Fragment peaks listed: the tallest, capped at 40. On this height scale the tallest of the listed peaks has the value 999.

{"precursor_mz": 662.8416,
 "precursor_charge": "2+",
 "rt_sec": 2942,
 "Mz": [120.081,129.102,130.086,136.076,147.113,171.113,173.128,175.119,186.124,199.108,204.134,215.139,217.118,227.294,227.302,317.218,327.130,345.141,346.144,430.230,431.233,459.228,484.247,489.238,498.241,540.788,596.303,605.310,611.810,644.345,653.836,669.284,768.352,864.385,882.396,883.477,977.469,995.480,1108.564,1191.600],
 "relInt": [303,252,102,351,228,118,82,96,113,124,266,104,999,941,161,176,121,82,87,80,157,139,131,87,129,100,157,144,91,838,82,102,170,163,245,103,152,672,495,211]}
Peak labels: y2 217.118 | b9 995.480 | b10 1108.564 | b8 882.396 | b11-H2O 1191.600 | b7 768.352 | b8-H2O 864.385 | b11-H2O^2 596.303 | b9-H2O 977.469 | b11^2 605.310 | b9^2 498.241 | y2-H2O 199.108 | internal IT 215.139 | b6 669.284 | b9-H2O^2 489.238 | precursor-H2O^2 653.836
Sequences that fit: {"ESVTDHVNLITP": 0.99}
Molecular formula: C57H93N15O21
Theoretical neutral mass: 1323.6670 Da
Error: +1.2 ppm
Matched intensity: 44%
Cleavages seen: 6 of 11
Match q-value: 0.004
Termini: one end was not made by the enzyme

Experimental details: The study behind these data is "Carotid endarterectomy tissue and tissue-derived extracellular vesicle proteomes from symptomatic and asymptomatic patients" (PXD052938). The sample comes from Homo sapiens. Peptides were generated by digestion with trypsin. Spectra were acquired by HCD fragmentation; the instrument was Orbitrap Exploris 480.